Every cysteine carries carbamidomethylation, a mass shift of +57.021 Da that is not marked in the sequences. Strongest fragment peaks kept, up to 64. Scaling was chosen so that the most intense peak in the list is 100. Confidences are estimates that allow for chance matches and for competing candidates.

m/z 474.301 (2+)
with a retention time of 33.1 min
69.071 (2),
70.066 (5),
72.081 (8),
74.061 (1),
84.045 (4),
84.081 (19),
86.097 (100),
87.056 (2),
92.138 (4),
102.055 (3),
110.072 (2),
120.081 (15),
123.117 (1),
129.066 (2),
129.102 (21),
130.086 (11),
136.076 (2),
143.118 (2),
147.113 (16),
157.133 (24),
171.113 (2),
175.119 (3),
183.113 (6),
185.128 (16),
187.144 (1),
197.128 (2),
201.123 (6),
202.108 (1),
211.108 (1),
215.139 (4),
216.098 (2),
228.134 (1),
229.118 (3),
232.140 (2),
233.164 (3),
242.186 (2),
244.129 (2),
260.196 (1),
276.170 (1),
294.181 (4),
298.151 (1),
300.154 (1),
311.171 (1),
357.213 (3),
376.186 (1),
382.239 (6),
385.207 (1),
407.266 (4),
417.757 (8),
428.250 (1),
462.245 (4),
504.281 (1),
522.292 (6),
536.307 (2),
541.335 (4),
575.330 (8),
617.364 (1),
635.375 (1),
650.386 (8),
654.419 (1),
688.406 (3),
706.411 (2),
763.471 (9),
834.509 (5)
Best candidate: LALKDLFK 99%
Share of listed intensity explained: 76% | Species: Roseburia intestinalis | Order taken from the database: none
Peak annotations:
86.10,imm(L/I)
157.13,a2
129.10,y1-H2O
84.08,imm(K-NH3)
185.13,b2
147.11,y1
120.08,imm(F)
130.09,y1-NH3
763.47,y6
417.76,y7²⁺
650.39,y5
522.29,y4
201.12,internal DL-CO
382.24,y6²⁺
834.51,y7
407.27,y3
294.18,y2
541.34,b5
229.12,internal DL
357.21,internal LKD
242.19,internal LK
244.13,internal KD
504.28,y4-H2O
428.25,internal ALKD
376.19,internal DLF
654.42,b6
276.17,y2-H2O

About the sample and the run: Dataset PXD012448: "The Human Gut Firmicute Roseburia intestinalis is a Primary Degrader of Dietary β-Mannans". The sample material stems from Roseburia intestinalis L1-82. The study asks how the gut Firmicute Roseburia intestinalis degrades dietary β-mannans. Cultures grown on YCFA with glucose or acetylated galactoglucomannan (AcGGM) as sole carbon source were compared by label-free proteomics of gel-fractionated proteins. Conditions of this sample: strain: L1-82; genome: PRJNA30005; medium: YCFA with 0.5% acetylated galactoglucomannan; time: mid-exponential phase. Digest: trypsin. Which instrument and fragmentation? Q Exactive and HCD.